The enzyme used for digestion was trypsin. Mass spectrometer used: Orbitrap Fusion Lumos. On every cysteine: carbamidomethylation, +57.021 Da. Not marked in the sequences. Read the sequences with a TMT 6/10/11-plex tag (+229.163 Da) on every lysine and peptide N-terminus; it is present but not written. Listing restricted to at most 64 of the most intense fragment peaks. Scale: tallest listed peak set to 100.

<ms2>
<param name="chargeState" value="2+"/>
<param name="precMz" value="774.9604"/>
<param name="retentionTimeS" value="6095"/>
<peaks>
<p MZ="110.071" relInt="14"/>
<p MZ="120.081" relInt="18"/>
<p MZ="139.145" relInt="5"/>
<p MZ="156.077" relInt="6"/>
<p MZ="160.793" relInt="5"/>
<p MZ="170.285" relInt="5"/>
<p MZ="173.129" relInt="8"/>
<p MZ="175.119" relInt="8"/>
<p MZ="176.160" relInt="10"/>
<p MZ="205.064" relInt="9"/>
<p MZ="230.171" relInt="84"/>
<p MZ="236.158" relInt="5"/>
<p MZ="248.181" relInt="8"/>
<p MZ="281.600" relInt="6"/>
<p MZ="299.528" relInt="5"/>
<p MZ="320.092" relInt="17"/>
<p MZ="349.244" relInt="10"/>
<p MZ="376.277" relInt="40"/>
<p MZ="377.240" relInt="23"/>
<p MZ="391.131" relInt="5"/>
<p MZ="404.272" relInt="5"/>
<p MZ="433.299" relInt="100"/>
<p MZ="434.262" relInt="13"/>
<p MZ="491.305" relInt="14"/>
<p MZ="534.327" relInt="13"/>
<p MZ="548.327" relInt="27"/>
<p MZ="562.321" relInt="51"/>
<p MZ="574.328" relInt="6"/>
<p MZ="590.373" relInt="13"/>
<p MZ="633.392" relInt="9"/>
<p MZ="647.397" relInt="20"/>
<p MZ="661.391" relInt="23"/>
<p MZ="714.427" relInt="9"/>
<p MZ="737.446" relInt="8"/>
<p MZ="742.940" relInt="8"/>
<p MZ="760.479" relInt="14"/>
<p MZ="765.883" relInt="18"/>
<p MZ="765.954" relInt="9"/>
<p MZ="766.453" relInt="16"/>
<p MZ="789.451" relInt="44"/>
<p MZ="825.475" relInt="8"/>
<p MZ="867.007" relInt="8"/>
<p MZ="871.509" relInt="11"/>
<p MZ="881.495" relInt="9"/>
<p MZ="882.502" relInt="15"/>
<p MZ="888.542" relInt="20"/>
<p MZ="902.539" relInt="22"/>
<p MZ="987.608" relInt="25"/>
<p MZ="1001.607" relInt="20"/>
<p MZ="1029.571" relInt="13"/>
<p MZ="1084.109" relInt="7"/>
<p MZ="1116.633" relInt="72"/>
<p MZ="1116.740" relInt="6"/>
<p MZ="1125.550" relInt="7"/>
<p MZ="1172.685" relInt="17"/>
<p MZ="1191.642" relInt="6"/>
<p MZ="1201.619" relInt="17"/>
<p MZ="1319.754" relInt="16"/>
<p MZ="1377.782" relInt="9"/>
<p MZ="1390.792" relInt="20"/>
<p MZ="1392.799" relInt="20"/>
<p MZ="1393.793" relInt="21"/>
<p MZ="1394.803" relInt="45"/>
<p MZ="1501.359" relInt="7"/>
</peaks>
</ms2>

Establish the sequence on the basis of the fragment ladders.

Converting the precursor at m/z 774.9604 (2+) to neutral mass gives 1547.906 Da.

y series, read from the C-terminus, starting from water plus a proton (19.018):
y1 376.277: +357.259 = K(+229.16)
y2 433.299: +57.022 = G
y3 548.327: +115.028 = D
y4 647.397: +99.070 = V
y5 760.479: +113.082 = L/I
y6 888.542: +128.063 = Q
y7 987.608: +99.066 = V
y9 1172.685: +185.077 = a gap that could be A + N, or G + Q
Intact peptide (MH+) less the final y ion: 376.23 = F with the terminal +229.16

Take a proton (1.007) as the start and read the b series from the N-terminus:
b1 377.240: +376.233 = F with the terminal +229.16
b2 434.262: +57.022 = G
b3 562.321: +128.059 = Q
b4 661.391: +99.070 = V
b5 789.451: +128.060 = Q
b6 902.539: +113.088 = L/I
b7 1001.607: +99.068 = V
b8 1116.633: +115.026 = D
Subtract the last b ion from the whole peptide (MH+, less water): 414.27 = a gap that could be G + K(+229.16)

FGQVQLVDGK matches; calculated mass 1547.908 Da. Note that the steps do not separate L from I.

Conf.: very high, 99%
Explained peaks: imm. F (120.081), cleaved tag (230.171), a1 (349.244), y1 (376.277), b1 (377.240), y2 (433.299), b2 (434.262), a3 (534.327), y3 (548.327), b3 (562.321), a4 (633.392), y4 (647.397), b4 (661.391), y5 (760.479), prec-18^2+ (765.954), prec-17^2+ (766.453), b5 (789.451), y6-17 (871.509), y6 (888.542), b6 (902.539), y7 (987.608), b7 (1001.607), b8 (1116.633), y9 (1172.685)